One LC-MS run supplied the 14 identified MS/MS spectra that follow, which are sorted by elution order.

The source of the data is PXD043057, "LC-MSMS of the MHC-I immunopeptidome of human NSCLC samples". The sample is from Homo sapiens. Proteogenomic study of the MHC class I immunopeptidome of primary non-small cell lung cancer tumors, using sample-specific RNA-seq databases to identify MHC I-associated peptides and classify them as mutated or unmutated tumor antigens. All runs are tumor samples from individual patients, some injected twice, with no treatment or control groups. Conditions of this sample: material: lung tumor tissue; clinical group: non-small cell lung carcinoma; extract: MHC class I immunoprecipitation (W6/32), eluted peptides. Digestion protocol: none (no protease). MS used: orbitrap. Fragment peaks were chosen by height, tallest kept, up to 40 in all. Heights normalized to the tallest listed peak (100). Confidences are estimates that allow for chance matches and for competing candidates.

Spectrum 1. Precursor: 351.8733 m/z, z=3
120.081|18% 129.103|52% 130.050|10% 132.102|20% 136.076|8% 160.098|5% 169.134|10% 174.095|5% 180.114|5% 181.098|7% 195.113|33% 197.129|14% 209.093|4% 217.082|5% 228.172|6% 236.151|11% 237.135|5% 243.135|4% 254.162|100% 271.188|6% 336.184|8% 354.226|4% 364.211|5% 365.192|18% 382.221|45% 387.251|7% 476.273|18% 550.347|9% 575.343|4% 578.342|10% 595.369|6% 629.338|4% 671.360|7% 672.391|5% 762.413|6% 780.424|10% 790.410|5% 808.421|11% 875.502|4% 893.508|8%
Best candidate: RPQPVKSEL - confident, 99%
Backbone bonds with an ion: 5 of 8; Observed mass: 1052.598 Da; Stretches of unproven order: R1-P2, K6-E8
Identified fragments: 254.162 = b2+, 382.221 = b3+, 132.102 = y1+, 365.192 = b3-NH3+, 476.273 = y4+, 197.129 = internal PV, 236.151 = b2-H2O+, 169.134 = internal PV-CO, 578.342 = b5+, 550.347 = a5+, 228.172 = internal VK, 237.135 = b2-NH3+, 364.211 = b3-H2O+, 217.082 = internal SE, 672.391 = y6+, 243.135 = y2-H2O+, 354.226 = a3+, 575.343 = y5+

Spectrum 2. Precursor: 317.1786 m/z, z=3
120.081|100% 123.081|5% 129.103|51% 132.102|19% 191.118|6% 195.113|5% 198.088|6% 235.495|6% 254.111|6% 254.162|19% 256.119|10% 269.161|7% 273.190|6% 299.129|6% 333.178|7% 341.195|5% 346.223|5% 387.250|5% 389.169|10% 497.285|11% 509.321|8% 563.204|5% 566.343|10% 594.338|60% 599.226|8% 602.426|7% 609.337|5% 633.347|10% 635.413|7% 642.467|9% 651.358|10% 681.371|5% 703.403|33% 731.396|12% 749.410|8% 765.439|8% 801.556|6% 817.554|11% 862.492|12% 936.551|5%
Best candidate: SPRPSVGHI - probable, 90%
Backbone bonds with an ion: 5 of 8; Observed mass: 948.514 Da; Stretches of unproven order: P4-G7
Identified fragments: 132.102 = y1+, 862.492 = y8+, 765.439 = y7+, 269.161 = y2+, 609.337 = y6+, 341.195 = b3+, 681.371 = b7+

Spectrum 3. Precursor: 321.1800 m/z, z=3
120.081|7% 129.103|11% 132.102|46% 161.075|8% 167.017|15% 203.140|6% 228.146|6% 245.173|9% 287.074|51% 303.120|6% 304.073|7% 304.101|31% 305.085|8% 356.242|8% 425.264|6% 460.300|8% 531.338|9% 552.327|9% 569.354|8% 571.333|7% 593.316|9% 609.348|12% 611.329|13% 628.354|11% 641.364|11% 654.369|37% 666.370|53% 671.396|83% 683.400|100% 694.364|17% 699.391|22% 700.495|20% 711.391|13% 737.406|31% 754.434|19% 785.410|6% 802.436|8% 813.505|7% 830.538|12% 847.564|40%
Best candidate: RAKSQGMAL - probable, 90%
Backbone bonds with an ion: 6 of 8; Observed mass: 960.518 Da; Stretches of unproven order: R1-A2, S4-Q5
Identified fragments: 132.102 = y1+, 611.329 = b6-NH3+, 628.354 = b6+, 356.242 = b3+, 571.333 = b5+, 228.146 = b2+, 203.140 = y2+, 425.264 = b4-H2O+

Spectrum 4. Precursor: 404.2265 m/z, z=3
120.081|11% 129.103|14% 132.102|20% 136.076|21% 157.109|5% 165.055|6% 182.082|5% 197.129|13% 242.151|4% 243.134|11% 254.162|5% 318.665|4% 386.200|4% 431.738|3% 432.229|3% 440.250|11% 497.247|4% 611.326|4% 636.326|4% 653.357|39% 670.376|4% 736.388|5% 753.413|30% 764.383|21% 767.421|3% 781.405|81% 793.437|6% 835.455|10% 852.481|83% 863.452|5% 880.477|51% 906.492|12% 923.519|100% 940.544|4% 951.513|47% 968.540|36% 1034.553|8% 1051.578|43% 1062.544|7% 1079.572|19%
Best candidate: RPNERQVAQL - confident, 99%
Backbone bonds with an ion: 6 of 9; Observed mass: 1209.658 Da; Stretches of unproven order: R1-P2, N3-E4, R5-Q6
Identified fragments: 923.519 = a8+, 852.481 = a7+, 781.405 = b6+, 880.477 = b7+, 951.513 = b8+, 1051.578 = a9+, 753.413 = a6+, 764.383 = b6-NH3+, 132.102 = y1+, 1079.572 = b9+, 243.134 = y2-NH3+, 1062.544 = b9-NH3+, 863.452 = b7-NH3+, 254.162 = b2+, 242.151 = y2-H2O+, 636.326 = b5-NH3+, 318.665 = b5-NH3++, 497.247 = b4+, 432.229 = b7-NH3++, 431.738 = b7-H2O++

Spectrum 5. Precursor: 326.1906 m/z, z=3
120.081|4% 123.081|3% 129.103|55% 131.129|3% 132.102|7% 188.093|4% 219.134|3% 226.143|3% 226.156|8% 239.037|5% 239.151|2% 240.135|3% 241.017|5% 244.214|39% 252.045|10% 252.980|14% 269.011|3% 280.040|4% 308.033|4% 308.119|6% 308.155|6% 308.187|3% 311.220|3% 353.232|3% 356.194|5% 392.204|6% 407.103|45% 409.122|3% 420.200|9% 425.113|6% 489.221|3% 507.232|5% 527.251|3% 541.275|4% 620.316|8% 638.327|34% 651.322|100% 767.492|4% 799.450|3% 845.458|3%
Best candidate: LPKPGGAHSL - probable, 90%
Backbone bonds with an ion: 5 of 9; Observed mass: 975.550 Da; Stretches of unproven order: L1-K3, G5-A7
Identified fragments: 638.327 = y7+, 620.316 = y7-H2O+, 132.102 = y1+, 356.194 = y3+, 541.275 = y6+, 219.134 = y2+, 845.458 = b9+

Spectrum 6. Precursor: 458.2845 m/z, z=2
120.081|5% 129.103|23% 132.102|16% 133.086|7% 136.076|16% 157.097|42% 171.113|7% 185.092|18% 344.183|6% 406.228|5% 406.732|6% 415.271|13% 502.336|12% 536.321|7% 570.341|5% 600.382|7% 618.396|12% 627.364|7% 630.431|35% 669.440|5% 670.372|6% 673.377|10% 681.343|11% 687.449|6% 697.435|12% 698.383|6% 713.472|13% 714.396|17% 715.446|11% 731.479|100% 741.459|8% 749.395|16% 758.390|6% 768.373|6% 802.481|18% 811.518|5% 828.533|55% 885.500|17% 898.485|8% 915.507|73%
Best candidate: SPTKRLTL - confident, 99%
Backbone bonds with an ion: 6 of 7; Observed mass: 914.554 Da; Stretches of unproven order: L6-T7
Identified fragments: 731.479 = y6+, 828.533 = y7+, 157.097 = a2+, 630.431 = y5+, 185.092 = b2+, 132.102 = y1+, 713.472 = y6-H2O+, 697.435 = internal PTKRLT, 502.336 = y4+, 570.341 = b5+

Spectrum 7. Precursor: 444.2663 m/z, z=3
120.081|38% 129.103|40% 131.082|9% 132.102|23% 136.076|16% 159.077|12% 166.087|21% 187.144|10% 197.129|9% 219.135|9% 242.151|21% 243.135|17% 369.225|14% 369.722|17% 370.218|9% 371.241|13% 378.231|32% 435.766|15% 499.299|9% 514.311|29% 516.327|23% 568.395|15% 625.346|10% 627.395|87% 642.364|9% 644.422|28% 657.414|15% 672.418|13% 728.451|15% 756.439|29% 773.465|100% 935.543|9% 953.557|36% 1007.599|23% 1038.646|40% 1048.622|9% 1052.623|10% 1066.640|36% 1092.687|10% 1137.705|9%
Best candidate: RPEKKKADIVF - probable, 90%
Backbone bonds with an ion: 3 of 10; Observed mass: 1329.777 Da; Stretches of unproven order: R1-D8
Identified fragments: 1038.646 = a9+, 120.081 = Imm-F, 953.557 = b8+, 1066.640 = b9+, 166.087 = y1+, 935.543 = b8-H2O+, 1048.622 = b9-H2O+

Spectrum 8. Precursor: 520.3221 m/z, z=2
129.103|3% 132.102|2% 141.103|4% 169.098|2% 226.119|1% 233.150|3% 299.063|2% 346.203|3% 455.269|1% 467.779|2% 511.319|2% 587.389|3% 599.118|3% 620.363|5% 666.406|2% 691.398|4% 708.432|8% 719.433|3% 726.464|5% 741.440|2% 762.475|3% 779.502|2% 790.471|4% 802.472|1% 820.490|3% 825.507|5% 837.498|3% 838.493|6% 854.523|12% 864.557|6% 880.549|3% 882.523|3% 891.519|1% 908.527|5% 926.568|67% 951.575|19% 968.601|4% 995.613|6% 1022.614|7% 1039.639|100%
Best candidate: APQRVRVTL - confident, 99%
Backbone bonds with an ion: 6 of 8; Observed mass: 1038.630 Da; Stretches of unproven order: Q3-R4, V5-R6
Identified fragments: 1039.639 = precursor+, 951.575 = y8-NH3+, 854.523 = y7-NH3+, 708.432 = b6+, 726.464 = y6-NH3+, 790.471 = b7-NH3+, 968.601 = y8+, 691.398 = b6-NH3+, 141.103 = a2+, 587.389 = y5+, 346.203 = b6-NH3++, 233.150 = y2+, 132.102 = y1+, 511.319 = precursor-H2O++, 169.098 = b2+, 891.519 = b8-NH3+

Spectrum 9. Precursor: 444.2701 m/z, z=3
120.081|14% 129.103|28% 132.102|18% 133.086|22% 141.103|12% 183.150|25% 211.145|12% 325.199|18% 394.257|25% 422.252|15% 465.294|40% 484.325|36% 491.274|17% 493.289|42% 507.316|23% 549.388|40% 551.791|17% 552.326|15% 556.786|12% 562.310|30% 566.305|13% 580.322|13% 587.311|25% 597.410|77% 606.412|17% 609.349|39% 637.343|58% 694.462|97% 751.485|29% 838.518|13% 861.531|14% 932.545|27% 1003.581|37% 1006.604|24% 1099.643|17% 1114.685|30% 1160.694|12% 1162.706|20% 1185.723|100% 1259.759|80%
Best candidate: APRPASGPIRPIV - confident, 99%
Backbone bonds with an ion: 10 of 12; Observed mass: 1329.788 Da; Stretches of unproven order: P11-V13
Identified fragments: 694.462 = y6+, 1259.759 = y12+, 597.410 = y5+, 637.343 = b7+, 493.289 = b5+, 465.294 = a5+, 609.349 = a7+, 1003.581 = b10+, 484.325 = y4+, 562.310 = b6-H2O+, 751.485 = y7+, 183.150 = internal PI-CO, 394.257 = a4+, 1006.604 = y10+, 1162.706 = y11+, 325.199 = b3+, 422.252 = b4+, 552.326 = a6+, 566.305 = internal PRPASG, 838.518 = y8+, 580.322 = b6+, 211.145 = internal PI, 141.103 = a2+

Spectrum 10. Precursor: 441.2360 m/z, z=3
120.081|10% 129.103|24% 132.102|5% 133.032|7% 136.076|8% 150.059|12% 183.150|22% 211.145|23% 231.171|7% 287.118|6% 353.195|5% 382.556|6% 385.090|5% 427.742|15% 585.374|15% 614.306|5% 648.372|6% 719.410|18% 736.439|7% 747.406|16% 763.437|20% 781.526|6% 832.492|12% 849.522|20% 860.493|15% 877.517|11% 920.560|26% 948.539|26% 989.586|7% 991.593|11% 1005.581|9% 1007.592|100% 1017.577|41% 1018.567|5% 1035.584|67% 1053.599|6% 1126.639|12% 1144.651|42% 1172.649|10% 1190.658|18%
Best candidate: APRRPWLASHM - probable, 90%
Backbone bonds with an ion: 3 of 10; Observed mass: 1320.686 Da; Stretches of unproven order: A1-L7, A8-S9
Identified fragments: 1007.592 = a9+, 1035.584 = b9+, 1144.651 = a10+, 1017.577 = b9-H2O+, 849.522 = a7+, 747.406 = b6-NH3+, 860.493 = b7-NH3+, 150.059 = y1+, 877.517 = b7+, 1172.649 = b10+, 287.118 = y2+, 1018.567 = b9-NH3+

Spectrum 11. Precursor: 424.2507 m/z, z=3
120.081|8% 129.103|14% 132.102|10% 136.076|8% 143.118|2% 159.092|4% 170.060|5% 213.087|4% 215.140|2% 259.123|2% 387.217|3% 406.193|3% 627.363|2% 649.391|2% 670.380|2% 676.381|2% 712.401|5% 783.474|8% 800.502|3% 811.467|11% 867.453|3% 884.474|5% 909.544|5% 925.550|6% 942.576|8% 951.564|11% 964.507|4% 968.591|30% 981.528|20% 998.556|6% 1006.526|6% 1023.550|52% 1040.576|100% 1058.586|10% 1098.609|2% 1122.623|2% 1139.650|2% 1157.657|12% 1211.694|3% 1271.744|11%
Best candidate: RPRYRVPDVL - probable, 90%
Backbone bonds with an ion: 3 of 9; Observed mass: 1269.730 Da; Stretches of unproven order: R1-P7
Identified fragments: 1040.576 = b8+, 1023.550 = b8-NH3+, 811.467 = b6-NH3+, 132.102 = y1+, 136.076 = Imm-Y, 925.550 = b7+, 712.401 = b5-NH3+, 213.087 = internal PD, 1139.650 = b9+, 1122.623 = b9-NH3+

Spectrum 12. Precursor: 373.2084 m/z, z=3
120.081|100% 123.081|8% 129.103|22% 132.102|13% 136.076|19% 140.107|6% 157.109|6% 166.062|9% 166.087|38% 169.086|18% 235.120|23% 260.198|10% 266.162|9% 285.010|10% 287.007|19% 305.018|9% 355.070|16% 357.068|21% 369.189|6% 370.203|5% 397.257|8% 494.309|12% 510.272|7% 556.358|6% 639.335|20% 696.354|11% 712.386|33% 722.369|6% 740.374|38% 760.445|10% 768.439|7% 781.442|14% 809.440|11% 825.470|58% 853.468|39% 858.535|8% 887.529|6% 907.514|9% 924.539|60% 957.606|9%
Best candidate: RPDGGRTLVF - confident, 99%
Backbone bonds with an ion: 5 of 9; Observed mass: 1116.603 Da; Stretches of unproven order: R1-D3, G4-R6
Identified fragments: 120.081 = Imm-F, 825.470 = a8+, 853.468 = b8+, 166.087 = y1+, 740.374 = b7+, 712.386 = a7+, 639.335 = b6+, 369.189 = b3+, 722.369 = b7-H2O+

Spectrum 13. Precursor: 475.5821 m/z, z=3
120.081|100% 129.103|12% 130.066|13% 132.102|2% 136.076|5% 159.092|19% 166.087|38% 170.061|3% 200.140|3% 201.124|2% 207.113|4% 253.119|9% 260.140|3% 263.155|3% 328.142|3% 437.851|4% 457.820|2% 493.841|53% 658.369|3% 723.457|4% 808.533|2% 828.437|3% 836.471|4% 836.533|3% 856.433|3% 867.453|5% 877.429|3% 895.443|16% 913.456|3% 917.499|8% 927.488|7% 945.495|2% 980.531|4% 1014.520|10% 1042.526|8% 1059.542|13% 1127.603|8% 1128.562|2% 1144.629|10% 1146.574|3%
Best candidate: FPREKTWNISF - confident, 99%
Backbone bonds with an ion: 5 of 10; Observed mass: 1423.724 Da; Stretches of unproven order: F1-K5, T6-W7
Identified fragments: 120.081 = Imm-F, 166.087 = y1+, 159.092 = Imm-W, 1059.542 = b8+, 253.119 = y2+, 917.499 = a7+, 927.488 = b7-H2O+, 658.369 = b5+, 201.124 = internal IS, 945.495 = b7+

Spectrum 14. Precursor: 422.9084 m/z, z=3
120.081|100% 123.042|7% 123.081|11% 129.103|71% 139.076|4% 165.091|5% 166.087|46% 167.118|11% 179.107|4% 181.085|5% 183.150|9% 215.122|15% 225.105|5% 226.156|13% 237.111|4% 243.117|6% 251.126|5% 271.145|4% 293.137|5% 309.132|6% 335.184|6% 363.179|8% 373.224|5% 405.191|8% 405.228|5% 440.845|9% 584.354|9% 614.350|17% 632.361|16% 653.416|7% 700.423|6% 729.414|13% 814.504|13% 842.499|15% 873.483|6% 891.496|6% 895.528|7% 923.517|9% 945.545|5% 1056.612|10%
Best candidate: KMPKFKMPLF - probable, 90%
Backbone bonds with an ion: 3 of 9; Observed mass: 1265.703 Da; Stretches of unproven order: K1-F5, K6-M7, P8-L9
Identified fragments: 120.081 = Imm-F, 166.087 = y1+, 614.350 = b5-H2O+, 632.361 = b5+, 729.414 = internal PKFKMP, 243.117 = b2-NH3+, 891.496 = b7+, 873.483 = b7-H2O+, 373.224 = internal PKF